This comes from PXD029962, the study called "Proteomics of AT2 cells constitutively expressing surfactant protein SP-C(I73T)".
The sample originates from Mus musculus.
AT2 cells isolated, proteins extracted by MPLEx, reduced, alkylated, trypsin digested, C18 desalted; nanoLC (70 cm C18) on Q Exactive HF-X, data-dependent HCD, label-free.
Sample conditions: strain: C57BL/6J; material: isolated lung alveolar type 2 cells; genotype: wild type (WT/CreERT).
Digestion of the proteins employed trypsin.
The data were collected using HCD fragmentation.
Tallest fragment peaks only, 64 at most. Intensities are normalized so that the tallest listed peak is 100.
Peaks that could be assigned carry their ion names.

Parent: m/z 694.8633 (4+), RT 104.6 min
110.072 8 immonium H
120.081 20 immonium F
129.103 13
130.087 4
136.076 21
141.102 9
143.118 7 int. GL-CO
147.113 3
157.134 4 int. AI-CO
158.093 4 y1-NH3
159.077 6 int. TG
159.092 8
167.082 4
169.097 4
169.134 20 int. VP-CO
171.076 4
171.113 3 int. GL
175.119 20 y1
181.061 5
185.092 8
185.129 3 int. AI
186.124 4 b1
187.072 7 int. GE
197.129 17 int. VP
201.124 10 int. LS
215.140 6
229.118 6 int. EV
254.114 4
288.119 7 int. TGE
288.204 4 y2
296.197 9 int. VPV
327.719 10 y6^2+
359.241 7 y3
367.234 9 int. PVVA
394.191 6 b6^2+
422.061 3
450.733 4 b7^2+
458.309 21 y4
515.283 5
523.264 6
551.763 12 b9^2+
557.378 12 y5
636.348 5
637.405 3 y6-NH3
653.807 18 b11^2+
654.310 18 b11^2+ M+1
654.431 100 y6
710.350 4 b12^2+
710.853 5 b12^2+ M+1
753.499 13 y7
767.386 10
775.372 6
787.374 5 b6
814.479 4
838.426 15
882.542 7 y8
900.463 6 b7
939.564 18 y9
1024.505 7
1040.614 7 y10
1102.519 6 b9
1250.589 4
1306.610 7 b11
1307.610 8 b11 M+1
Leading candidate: (cam)-KTFSHELSDFGLESTTGEVPVVAIR (about even); K(cam)TFSHELSDFGLESTTGEVPVVAIR (less likely); KTFSH(cam)ELSDFGLESTTGEVPVVAIR (less likely)
The fragments leave the site open.
Protein's organism: Mus musculus